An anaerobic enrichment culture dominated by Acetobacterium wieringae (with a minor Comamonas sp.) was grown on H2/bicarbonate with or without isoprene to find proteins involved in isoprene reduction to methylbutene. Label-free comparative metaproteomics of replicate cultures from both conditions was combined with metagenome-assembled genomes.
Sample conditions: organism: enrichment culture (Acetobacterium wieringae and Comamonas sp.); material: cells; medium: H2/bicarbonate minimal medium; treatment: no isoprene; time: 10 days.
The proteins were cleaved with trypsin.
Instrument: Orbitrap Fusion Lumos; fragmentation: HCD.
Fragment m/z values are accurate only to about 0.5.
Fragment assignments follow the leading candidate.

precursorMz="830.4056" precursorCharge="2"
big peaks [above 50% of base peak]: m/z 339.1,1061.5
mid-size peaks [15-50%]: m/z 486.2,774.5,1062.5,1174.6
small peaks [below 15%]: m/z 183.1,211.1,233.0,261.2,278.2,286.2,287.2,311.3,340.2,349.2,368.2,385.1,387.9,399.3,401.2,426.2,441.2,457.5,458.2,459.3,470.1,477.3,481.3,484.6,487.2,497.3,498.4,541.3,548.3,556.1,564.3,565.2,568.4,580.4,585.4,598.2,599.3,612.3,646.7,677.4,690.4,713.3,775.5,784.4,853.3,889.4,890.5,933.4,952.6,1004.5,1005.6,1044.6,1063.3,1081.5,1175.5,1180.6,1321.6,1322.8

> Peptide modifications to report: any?
Yes; cyclisation to pyroglutamate on the N-terminus.

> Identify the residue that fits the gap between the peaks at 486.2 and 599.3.
Taking the difference yields 113.1, in agreement with leucine or isoleucine (L/I), residue mass 113.1.

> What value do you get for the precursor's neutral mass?
Using (m/z − 1.00728) × 2, the mass is 1658.797 Da.

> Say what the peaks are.
* 278.2 = y2 +MK
* 349.2 = y3 +A
* 477.3 = y4 +Q
* 564.3 = y5 +S
* 677.4 = y6 +I
* 774.5 = y7 +P
* 387.9 = y7^2+
* 889.4 = y8 +D
* 1004.5 = y9 +D
* 1061.5 = y10 +G
* 1174.6 = y11 +L
* 211.1 = b2 +[Gln->pyro-Glu]-QV
* 339.1 = b3 +Q
* 486.2 = b4 +F
* 599.3 = b5 +L
* 261.2 = y2-NH3
* 1044.6 = y10-NH3
* 183.1 = a2
* 311.3 = a3
* 458.2 = a4
* 487.2 = b4 iso1
* 565.2 = y5 iso1
* 775.5 = y7 iso1
* 890.5 = y8 iso1
* 1005.6 = y9 iso1
* 1062.5 = y10 iso1
* 1175.5 = y11 iso1

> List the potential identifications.
[Gln->pyro-Glu]-QVQFLGDDPISQAMK
Confidence: 99%

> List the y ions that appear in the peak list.
y2, y3, y4, y5, y6, y7, y8, y9, y10 and y11.